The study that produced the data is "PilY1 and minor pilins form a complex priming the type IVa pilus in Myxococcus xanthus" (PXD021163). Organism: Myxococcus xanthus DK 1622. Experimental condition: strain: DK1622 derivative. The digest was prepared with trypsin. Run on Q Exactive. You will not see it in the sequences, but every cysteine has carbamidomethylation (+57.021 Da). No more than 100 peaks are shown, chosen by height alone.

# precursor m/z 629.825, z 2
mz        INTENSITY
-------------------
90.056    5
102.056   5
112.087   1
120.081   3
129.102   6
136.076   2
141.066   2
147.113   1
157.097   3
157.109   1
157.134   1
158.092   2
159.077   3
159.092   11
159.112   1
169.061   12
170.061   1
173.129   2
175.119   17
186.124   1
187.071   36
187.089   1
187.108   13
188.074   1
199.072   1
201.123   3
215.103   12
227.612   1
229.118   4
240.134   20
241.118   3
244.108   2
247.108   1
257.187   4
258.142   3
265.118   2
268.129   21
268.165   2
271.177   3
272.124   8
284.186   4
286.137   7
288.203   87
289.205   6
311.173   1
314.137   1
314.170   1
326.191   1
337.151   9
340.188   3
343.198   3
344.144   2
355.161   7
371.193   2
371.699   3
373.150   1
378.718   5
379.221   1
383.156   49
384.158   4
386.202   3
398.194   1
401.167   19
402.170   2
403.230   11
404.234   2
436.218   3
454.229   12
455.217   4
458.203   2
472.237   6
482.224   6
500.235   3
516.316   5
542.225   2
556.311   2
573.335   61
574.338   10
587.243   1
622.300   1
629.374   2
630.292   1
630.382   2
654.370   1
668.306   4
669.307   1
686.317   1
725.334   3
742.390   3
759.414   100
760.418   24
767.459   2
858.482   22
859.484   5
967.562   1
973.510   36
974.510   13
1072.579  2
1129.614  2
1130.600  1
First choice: EGVDVWGIDLR (0.99)
Mods: none
Molecular formula: C56H87N15O18
Calculated monoisotopic mass: 1257.6354 Da
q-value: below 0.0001
Measured neutral mass: 1257.635 Da
Residues whose order the peaks leave open: E1-G2
Assignments: 102.056 -> a1, 112.087 -> imm R-NH3, 129.102 -> int GV-CO, 157.097 -> int GV, 157.109 -> y1-H2O, 158.092 -> y1-NH3, 159.077 -> a2, 159.092 -> imm W, 169.061 -> b2-H2O, 175.119 -> y1, 187.071 -> b2, 187.108 -> int VD-CO, 188.074 -> b2 M+1, 201.123 -> int ID-CO, 215.103 -> int VD, 229.118 -> int ID, 244.108 -> int WG, 258.142 -> a3, 268.129 -> b3-H2O, 271.177 -> y2-NH3, 272.124 -> int GVD, 286.137 -> b3, 288.203 -> y2, 289.205 -> y2 M+1, 314.170 -> int VDV, 371.193 -> int GVDV, 371.699 -> y6-NH3 2+, 383.156 -> b4-H2O, 384.158 -> b4-H2O M+1, 386.202 -> y3-NH3, 401.167 -> b4, 402.170 -> b4 M+1, 403.230 -> y3, 404.234 -> y3 M+1, 458.203 -> int DVWG, 472.237 -> a5, 482.224 -> b5-H2O, 500.235 -> b5, 516.316 -> y4, 556.311 -> y5-NH3, 573.335 -> y5, 574.338 -> y5 M+1, 668.306 -> b6-H2O, 669.307 -> b6-H2O M+1, 686.317 -> b6, 742.390 -> y6-NH3, 759.414 -> y6, 760.418 -> y6 M+1, 858.482 -> y7, 859.484 -> y7 M+1, 973.510 -> y8, 974.510 -> y8 M+1, 1072.579 -> y9